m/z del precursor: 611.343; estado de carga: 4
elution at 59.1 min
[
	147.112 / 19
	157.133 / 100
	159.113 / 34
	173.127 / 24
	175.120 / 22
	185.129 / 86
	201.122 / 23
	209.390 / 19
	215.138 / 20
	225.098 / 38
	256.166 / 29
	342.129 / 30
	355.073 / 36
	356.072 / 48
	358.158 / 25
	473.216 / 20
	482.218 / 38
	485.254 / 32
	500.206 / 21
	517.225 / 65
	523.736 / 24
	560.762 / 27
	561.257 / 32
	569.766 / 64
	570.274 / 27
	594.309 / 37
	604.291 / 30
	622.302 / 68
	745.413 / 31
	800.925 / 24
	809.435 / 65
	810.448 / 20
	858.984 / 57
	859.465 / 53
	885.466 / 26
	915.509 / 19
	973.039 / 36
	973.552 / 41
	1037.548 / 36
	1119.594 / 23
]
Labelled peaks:
  175.120 y1 +R
  885.466 y8
  1119.594 y10 +PH
  745.413 y13 2+ +TLR
  809.435 y14 2+ +Q
  858.984 y15 2+ +V
  915.509 y16 2+ +L
  973.039 y17 2+ +D
  1037.548 y18 2+ +E
  185.129 b2 +IA
  256.166 b3 +A
  800.925 y14-NH3 2+
  157.133 a2
Call: IAALEDLVQTLRPHPAEATLQR
Confidence in the match: 0.99
Formula: C107H180N32O33
Theoretical neutral mass: 2441.3391 Da
Intensity explained: 38%
Protein's organism: Homo sapiens
Neutral mass: 2441.343 Da
Residues whose order the peaks leave open: I1-A2, T10-R12, P13-H14, P15-Q21

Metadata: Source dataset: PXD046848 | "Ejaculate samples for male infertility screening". The sample is from Homo sapiens. The protein sample was treated with trypsin for digestion. MS/MS acquired on Q Exactive HF.